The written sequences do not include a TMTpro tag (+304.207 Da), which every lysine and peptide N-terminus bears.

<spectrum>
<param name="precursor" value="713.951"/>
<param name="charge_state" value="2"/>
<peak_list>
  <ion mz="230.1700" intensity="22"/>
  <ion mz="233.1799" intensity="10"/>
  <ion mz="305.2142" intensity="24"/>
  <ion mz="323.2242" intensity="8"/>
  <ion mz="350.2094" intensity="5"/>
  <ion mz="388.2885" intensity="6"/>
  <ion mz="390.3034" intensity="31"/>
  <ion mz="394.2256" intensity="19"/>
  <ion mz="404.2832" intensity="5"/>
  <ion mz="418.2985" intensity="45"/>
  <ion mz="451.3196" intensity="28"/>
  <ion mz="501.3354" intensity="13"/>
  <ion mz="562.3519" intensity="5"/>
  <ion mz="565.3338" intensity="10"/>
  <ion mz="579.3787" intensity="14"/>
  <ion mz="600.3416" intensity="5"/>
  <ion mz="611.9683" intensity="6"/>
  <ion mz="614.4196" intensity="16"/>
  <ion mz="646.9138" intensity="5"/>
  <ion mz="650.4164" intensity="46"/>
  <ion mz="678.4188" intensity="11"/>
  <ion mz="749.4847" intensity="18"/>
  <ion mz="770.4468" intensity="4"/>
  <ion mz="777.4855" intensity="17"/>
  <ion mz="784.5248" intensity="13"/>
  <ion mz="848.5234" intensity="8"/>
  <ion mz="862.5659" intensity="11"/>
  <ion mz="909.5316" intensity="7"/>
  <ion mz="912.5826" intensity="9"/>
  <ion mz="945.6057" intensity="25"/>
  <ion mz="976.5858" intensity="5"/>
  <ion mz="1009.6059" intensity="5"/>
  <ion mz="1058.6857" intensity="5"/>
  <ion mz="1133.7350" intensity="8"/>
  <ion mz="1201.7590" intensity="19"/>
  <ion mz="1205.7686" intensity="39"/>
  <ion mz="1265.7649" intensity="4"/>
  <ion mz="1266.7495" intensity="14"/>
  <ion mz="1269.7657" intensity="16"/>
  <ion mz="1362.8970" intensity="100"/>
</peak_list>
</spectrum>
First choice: M[+15.9949]ILVAQK
Estimated probability: 0.65
Competing matches: IM[+15.9949]LVAQK - 0.35
Measured neutral mass: 1425.887 Da
Assigned peaks for the first candidate: {"y3": 650.4164, "y1": 451.3196, "whole tag": 305.2142, "y4": 749.4847, "b4": 777.4855, "b3-64": 614.4196, "y2": 579.3787, "b2-64": 501.3354, "b5-64": 784.5248, "y5": 862.5659, "b3": 678.4188, "b2": 565.3338, "b6-64": 912.5826, "b5": 848.5234, "b6": 976.5858, "y2-17": 562.3519}

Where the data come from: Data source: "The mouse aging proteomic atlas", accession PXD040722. Source organism: Mus musculus. Recorded for this sample: strain: C57BL/6J; genotype: wild type; mixed in run: ages 6, 15, 24 and 30 months. Protein digestion was performed with trypsin. Recorded on Orbitrap Fusion Lumos.